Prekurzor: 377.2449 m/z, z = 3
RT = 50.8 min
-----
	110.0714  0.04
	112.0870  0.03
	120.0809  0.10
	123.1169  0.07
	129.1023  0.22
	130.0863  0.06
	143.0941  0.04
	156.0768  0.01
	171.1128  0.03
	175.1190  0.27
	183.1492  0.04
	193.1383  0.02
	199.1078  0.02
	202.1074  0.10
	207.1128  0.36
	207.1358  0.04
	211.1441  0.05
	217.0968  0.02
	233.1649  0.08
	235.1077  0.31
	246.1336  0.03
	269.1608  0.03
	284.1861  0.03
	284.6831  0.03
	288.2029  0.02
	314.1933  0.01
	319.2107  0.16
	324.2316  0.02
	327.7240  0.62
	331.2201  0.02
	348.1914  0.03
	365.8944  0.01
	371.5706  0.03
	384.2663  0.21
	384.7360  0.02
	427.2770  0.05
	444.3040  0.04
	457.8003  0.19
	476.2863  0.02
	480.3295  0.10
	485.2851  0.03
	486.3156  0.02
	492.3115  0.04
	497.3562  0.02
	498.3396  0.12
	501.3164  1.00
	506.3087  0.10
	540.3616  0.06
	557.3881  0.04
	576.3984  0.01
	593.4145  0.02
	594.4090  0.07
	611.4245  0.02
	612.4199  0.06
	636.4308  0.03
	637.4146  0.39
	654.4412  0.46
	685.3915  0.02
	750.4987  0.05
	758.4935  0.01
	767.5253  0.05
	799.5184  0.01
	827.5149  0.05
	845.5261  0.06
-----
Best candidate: KSFLPLIRR - 99%
Modifications: none; Elemental formula: C53H92N16O11; Theoretical neutral mass: 1128.7131 Da; Species: Homo sapiens; Stretches of unproven order: none
Peak assignments:
  112.09 R-NH3 immonium
  120.08 F immonium
  175.12 y1+
  183.15 internal LP-CO
  199.11 b2-NH3+
  207.11 internal SF-CO
  211.14 internal LP
  217.10 internal SF-H2O
  235.11 internal SF
  314.19 y2-NH3+
  319.21 y5-NH3++
  327.72 y5++
  331.22 y2+
  348.19 internal SFL
  371.57 parent-NH3+++
  384.27 y6++
  427.28 y3-NH3+
  444.30 y3+
  457.80 y7++
  476.29 b4+
  480.33 internal PLIR
  492.31 y8-H2O++
  501.32 y8++
  540.36 y4-NH3+
  557.39 y4+
  637.41 y5-NH3+
  654.44 y5+
  750.50 y6-NH3+
  767.53 y6+

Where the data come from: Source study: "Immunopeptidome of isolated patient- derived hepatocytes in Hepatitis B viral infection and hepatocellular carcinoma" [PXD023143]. Sample: Homo sapiens. The sample: extract: HLA-I bound peptides (immunoprecipitation). No protease step here; the peptides were measured undigested. The measurements used Orbitrap Fusion Lumos as the mass spectrometer and HCD for fragmentation.